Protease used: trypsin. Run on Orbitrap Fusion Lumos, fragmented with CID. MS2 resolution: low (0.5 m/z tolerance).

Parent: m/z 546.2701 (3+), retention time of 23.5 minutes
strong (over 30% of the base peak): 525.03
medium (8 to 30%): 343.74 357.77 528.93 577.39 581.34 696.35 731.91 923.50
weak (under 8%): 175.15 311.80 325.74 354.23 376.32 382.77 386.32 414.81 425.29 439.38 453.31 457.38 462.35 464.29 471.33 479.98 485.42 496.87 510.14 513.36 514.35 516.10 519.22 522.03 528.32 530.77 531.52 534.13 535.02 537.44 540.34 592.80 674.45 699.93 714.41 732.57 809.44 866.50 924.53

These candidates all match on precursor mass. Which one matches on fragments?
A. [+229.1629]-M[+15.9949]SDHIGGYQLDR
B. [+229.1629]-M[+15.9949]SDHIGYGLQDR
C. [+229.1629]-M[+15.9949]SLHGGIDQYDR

Select C ([+229.1629]-M[+15.9949]SLHGGIDQYDR).

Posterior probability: 99%
What each peak is:
* 175.15 = y1
* 357.77 = b4++
* 414.81 = b6++
* 464.29 = b2
* 471.33 = b7++
* 528.93 = b8++
* 530.77 = y9++
* 540.34 = parent-H2O+++
* 577.39 = b3
* 581.34 = y4
* 592.80 = b9++
* 696.35 = y5
* 714.41 = b4
* 731.91 = b11++
* 809.44 = y6
* 866.50 = y7
* 923.50 = y8
* 924.53 = y8 isotope